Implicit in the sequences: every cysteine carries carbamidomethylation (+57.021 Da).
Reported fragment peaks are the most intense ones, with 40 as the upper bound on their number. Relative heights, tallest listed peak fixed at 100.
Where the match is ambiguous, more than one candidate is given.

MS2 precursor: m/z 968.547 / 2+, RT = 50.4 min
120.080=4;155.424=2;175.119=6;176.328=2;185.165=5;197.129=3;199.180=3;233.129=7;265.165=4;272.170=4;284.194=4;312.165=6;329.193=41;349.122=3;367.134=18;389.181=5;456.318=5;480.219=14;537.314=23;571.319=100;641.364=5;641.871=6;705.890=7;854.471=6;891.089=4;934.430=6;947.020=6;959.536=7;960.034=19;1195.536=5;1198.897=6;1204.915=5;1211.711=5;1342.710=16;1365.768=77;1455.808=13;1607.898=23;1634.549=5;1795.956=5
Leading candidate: [Carbamyl]-REIEGRAIRLELQGPR (prob. 0.60); alternatively something unlisted (prob. 0.40)
Assigned peaks: 175.119 [y1 +R], 272.170 [y2 +P], 329.193 [y3 +G], 1607.898 [b13], 312.165 [y3-NH3], 959.536 [precursor-H2O²⁺], 960.034 [precursor-NH3²⁺]

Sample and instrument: The material is from Homo sapiens. The proteins had been digested by trypsin. MS/MS fragmentation: HCD.